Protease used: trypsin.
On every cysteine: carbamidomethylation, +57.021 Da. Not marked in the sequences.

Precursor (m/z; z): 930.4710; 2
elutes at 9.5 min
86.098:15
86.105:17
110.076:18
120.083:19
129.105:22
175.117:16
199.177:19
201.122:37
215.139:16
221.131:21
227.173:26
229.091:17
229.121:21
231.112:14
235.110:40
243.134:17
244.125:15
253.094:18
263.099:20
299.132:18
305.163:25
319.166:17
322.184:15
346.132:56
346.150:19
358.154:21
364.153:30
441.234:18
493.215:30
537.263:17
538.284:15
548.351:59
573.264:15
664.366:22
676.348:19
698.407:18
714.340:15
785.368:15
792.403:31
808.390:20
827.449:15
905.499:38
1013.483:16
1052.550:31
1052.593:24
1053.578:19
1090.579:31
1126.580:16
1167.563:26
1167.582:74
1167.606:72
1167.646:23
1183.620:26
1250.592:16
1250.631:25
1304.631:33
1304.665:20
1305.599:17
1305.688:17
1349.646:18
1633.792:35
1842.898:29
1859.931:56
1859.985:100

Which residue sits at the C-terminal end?
Arginine, i.e. R.

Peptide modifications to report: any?
No, none to report.

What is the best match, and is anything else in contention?
LLNNTHDFLEDLIFR, firm, 99%

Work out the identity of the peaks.
immonium L/I: 86.098
immonium F: 120.083
y1: 175.117
a2: 199.177
b2: 227.173
y2-17: 305.163
y2: 322.184
b5-18: 538.284
y4: 548.351
b6-17: 676.348
b7: 808.390
y7: 905.499
y8: 1052.593
y9: 1167.606
y10: 1304.665
y13: 1633.792